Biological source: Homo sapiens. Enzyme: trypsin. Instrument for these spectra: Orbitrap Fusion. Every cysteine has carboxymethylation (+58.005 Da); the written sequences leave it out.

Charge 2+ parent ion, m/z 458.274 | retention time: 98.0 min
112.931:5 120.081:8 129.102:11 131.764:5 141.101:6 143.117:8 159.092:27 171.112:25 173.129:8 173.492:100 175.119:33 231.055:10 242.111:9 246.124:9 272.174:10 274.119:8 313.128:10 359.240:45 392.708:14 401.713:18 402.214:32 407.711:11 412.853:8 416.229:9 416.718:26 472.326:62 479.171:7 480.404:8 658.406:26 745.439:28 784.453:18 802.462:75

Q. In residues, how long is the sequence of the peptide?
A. The peptide has 8 residues.

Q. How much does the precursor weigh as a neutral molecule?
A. Take the m/z, subtract 1.00728, multiply what remains by 2, and you get 914.533 Da.

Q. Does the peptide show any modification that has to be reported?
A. No reportable modification.

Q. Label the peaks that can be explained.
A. 175.12 y1, 359.24 y3, 472.33 y4, 658.41 y5, 745.44 y6, 802.46 y7, 171.11 b2, 784.45 y7-H2O, 143.12 a2, 246.12 internal SW-CO, 274.12 internal SW, 159.09 imm. W

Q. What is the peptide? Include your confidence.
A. LGSWLAIR
Est. probability: 0.99
Other possibilities: none found

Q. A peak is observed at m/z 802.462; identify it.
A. Peak at m/z 802.462, assigned y7: the last 7 residues (GSWLAIR), charge 1+.

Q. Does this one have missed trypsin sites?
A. None.

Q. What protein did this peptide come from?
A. Tight junction protein 1 (TJP1, Q07157), residues 554 to 561.

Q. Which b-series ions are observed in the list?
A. b2.